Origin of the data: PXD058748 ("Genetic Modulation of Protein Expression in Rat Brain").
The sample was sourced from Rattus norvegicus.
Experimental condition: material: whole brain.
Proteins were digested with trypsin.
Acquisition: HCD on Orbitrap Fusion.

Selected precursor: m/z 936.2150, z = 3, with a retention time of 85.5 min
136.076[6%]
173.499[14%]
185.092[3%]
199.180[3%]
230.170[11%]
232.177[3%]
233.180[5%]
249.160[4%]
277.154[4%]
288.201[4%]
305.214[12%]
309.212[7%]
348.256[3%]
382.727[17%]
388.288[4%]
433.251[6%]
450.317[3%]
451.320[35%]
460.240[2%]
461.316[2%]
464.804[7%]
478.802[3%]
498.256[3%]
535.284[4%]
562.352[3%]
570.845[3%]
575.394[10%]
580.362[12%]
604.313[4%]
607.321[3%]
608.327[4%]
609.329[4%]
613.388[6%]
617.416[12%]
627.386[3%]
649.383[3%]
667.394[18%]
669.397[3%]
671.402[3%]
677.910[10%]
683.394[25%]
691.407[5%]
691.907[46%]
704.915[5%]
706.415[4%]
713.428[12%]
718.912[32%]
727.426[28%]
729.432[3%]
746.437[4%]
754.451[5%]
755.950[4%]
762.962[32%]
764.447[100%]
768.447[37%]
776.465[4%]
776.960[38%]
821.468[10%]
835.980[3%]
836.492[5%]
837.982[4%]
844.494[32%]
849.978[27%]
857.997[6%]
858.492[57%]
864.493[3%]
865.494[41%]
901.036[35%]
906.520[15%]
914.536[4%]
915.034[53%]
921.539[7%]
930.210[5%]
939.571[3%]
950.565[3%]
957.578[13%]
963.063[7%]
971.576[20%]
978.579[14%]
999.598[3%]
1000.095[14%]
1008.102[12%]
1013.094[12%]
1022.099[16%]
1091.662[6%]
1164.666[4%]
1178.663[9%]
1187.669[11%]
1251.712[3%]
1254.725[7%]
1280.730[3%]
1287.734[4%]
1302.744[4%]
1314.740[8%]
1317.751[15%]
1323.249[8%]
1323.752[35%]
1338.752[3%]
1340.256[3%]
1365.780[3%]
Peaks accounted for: [(451.320, "y1 +K[TMTpro]"), (580.362, "y2 +E"), (667.394, "y3 +S"), (764.447, "y4 +P"), (382.727, "y4^2"), (865.494, "y5 +T"), (433.251, "y5^2"), (978.579, "y6 +I"), (1091.662, "y7 +L"), (1254.725, "y8 +Y"), (461.316, "b1 +[TMTpro]-R"), (617.416, "b2 +R"), (309.212, "b2^2"), (478.802, "b5^2 +EPL"), (570.845, "b7^2 +PS"), (627.386, "b8^2 +L"), (691.907, "b9^2 +E"), (727.426, "b10^2 +A"), (776.960, "b11^2 +V"), (858.492, "b12^2 +Y"), (915.034, "b13^2 +L"), (971.576, "b14^2 +I"), (1022.099, "b15^2 +T"), (1178.663, "b18^2 +PSE"), (562.352, "y2-H2O"), (649.383, "y3-H2O"), (746.437, "y4-H2O"), (1164.666, "y18-H2O^2"), (729.432, "b3-NH3"), (939.571, "b5-NH3"), (1365.780, "b9-NH3"), (683.394, "b9-NH3^2"), (718.912, "b10-NH3^2"), (768.447, "b11-NH3^2"), (849.978, "b12-NH3^2"), (906.520, "b13-NH3^2"), (963.063, "b14-NH3^2"), (1013.094, "b15-H2O^2"), (930.210, "p-H2O^3"), (185.092, "internal PS"), (249.160, "internal YL-CO"), (277.154, "internal YL"), (498.256, "internal PSLEA"), (136.076, "imm(Y)"), (305.214, "cleaved tag")]
Potential peptides: {"[TMTpro]-RREPLPSLEAVYLITPSEK[TMTpro]": 0.99}
Mass error: -0.6 ppm
Bond coverage: 15 of 18
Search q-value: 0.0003
Species: Rattus norvegicus
Measured neutral mass: 2805.623 Da